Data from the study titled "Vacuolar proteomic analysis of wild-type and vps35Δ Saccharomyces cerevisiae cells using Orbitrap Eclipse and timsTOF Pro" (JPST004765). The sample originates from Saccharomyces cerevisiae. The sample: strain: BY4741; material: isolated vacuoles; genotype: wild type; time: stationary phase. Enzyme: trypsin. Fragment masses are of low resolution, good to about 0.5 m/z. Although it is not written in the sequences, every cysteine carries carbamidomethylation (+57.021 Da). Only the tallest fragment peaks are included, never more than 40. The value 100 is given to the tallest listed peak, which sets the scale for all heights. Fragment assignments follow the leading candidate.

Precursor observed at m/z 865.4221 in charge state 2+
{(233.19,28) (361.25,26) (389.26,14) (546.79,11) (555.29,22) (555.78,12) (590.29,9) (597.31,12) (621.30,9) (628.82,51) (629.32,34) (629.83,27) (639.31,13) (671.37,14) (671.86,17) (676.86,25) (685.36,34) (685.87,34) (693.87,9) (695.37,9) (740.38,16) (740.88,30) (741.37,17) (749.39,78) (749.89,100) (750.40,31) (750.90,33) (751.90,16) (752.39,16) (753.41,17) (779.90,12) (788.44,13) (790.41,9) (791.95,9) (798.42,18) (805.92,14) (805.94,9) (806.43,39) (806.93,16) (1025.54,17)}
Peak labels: y2 +IT 233.19; y3 +Q 361.25; b6 639.31; b7 +I 752.39; b10^2 +ENN 555.29; b11^2 +F 628.82; b12^2 +L 685.36; b13^2 +Q 749.39; b14^2 +I 805.94; y5 or b6-H2O 621.30
Peptide: EHVSEGIENNFLQIT, probability 99%
Theoretical neutral mass: 1728.8319 Da
Backbone bonds with an ion: 7 of 14
Observed mass: 1728.830 Da
Residues whose order the peaks leave open: E1-G6, E8-N10